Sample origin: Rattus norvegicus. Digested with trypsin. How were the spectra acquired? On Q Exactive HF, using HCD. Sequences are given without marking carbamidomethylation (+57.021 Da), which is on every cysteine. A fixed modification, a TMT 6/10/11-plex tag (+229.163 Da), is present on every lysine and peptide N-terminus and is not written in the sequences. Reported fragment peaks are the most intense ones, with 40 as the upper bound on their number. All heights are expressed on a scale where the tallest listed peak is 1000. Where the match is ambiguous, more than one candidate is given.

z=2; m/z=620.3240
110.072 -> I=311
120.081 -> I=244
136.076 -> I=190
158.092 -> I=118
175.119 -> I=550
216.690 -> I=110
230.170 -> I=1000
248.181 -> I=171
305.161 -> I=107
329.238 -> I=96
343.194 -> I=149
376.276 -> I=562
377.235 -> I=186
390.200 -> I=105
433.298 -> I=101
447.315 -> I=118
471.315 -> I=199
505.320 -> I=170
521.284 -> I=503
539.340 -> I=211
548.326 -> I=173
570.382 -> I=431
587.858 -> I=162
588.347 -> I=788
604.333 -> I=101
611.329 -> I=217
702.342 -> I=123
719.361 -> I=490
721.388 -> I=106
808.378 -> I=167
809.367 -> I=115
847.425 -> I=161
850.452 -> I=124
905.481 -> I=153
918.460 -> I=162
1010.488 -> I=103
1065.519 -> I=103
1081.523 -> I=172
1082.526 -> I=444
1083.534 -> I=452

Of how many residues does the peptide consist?
It contains 8 residues.

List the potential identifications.
CTLDQAFR
Confidence: confident, 99%

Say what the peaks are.
120.081 Imm-F, 158.092 y1-NH3, 175.119 y1, 230.170 intact tag, 305.161 y2-NH3, 390.200 b1, 521.284 y4, 604.333 b3, 719.361 b4, 847.425 b5, 850.452 y7, 918.460 b6, 1065.519 b7

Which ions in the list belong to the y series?
y1, y4 and y7.

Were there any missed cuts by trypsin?
Zero missed sites.

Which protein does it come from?
RCG41283, isoform CRA_a (rCG_41283, A6KND7), residues 49 to 56 (shared; other genes: 1).